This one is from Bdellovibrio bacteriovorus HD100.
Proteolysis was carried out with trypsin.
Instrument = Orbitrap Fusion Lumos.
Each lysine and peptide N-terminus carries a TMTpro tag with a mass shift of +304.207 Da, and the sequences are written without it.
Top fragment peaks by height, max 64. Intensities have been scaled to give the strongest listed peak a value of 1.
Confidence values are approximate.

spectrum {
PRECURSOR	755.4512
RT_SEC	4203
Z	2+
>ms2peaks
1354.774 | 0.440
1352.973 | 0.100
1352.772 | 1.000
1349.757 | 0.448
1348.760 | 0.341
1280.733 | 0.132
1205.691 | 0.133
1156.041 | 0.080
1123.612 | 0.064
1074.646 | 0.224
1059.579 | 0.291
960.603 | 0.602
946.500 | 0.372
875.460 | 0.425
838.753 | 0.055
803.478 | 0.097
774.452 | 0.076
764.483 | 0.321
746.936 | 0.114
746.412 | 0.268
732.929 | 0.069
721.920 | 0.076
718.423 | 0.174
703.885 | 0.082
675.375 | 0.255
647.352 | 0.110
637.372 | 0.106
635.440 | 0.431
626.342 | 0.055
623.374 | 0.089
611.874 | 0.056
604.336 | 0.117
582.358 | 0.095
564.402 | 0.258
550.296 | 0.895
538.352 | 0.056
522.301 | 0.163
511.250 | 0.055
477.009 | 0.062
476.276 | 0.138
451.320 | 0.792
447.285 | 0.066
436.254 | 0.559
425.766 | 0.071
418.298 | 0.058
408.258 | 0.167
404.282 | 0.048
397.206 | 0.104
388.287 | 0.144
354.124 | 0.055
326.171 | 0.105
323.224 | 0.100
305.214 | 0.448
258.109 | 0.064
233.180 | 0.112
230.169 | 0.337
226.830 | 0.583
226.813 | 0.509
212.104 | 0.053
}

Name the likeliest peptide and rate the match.
MNPVEALK
How sure: 99%
Close rivals: nothing close

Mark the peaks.
internal NP 212.104, tag ion 305.214, internal PVE 326.171, internal PVEA 397.206, a1 408.258, b1 436.254, y1 451.320, a2 522.301, b2 550.296, y2 564.402, y3 635.440, b3 647.352, a4 718.423, b4 746.412, precursor-NH3++ 746.936, y4 764.483, b5 875.460, b6 946.500, y6 960.603, b7 1059.579, y7 1074.646

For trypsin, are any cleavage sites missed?
It has none.

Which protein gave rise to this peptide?
tRNA-dihydrouridine synthase (Bd0136, Q6MRF1), residues 1 to 8.

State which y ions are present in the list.
y1, y2, y3, y4, y6 and y7.